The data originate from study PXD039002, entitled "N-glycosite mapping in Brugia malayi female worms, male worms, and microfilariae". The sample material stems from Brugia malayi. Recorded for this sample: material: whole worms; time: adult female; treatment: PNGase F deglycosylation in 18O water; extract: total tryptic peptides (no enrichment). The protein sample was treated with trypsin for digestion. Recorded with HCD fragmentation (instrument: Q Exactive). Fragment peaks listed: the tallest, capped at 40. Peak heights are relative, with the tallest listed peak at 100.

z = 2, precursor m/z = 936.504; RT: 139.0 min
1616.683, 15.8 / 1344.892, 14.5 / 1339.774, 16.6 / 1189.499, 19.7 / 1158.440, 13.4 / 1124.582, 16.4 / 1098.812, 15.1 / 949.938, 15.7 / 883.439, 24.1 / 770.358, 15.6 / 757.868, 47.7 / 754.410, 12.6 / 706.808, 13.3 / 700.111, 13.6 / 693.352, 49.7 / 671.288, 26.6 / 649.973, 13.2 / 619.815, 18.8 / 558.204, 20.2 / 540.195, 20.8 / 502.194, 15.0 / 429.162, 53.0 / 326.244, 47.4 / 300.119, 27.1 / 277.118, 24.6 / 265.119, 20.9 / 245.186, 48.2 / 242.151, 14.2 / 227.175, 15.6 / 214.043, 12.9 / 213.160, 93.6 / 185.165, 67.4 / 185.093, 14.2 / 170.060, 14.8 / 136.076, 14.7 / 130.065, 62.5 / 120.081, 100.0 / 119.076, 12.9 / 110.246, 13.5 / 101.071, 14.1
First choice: IVLPSDEELQNFEIII, probability 90%
Modified residues: none
Molecular formula: C86H138N18O28
Intensity explained: 51%
Bond coverage: 5 of 15
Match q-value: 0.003
Taxon: Brugia malayi
Measured neutral mass: 1870.993 Da
Residues the ladder does not order: I1-V2, P4-E8, L9-Q10, N11-I14
Labelled peaks: 120.081 is immonium F | 213.160 is b2 | 185.165 is a2 | 429.162 is internal PSDE | 245.186 is y2 | 326.244 is b3 | 300.119 is internal PSD | 671.288 is internal PSDEEL | 883.439 is b8 | 558.204 is internal PSDEE | 1124.582 is b10 | 227.175 is y2-18 | 101.071 is immonium Q